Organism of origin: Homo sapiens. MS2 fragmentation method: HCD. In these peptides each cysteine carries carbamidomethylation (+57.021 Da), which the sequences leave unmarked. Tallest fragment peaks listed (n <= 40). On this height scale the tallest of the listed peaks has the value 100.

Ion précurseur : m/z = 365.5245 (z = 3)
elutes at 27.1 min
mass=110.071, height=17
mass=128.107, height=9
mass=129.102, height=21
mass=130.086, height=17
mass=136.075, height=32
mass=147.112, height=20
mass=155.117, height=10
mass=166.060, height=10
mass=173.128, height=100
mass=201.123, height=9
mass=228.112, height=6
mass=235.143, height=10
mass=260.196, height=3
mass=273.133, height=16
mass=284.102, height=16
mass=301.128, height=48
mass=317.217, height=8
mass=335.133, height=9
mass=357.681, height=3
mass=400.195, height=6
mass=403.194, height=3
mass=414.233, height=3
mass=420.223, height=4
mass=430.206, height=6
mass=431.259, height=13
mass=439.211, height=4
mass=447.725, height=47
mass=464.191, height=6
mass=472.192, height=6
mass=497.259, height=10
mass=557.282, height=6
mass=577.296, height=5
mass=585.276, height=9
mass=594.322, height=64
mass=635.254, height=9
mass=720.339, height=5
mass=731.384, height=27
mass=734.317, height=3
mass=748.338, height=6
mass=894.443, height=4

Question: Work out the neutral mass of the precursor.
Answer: Computed: 1093.552 Da. Method: (m/z − 1.00728) × 3.

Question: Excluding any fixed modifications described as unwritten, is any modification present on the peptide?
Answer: The answer is no.

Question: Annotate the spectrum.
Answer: immonium H = 110.071 | y1-18 = 129.102 | y1-17 = 130.086 | immonium Y = 136.075 | y1 = 147.112 | a2 = 173.128 | b2 = 201.123 | y2 = 260.196 | YH-28 internal = 273.133 | YH internal = 301.128 | y3 = 317.217 | YNG internal = 335.133 | y6-17^2+ = 357.681 | VYH internal = 400.195 | y4-17 = 414.233 | y4 = 431.259 | y7-17^2+ = 439.211 | y7^2+ = 447.725 | YHY internal = 464.191 | HYNG internal = 472.192 | y8^2+ = 497.259 | y5-17 = 577.296 | y5 = 594.322 | y6 = 731.384 | y7 = 894.443

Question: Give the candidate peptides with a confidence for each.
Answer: TVYHYNGLK - firm

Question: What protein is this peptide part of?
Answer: Ubiquitin carboxyl-terminal hydrolase MINDY-3 (MINDY3, Q9H8M7), residues 381 to 389.

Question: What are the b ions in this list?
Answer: b2.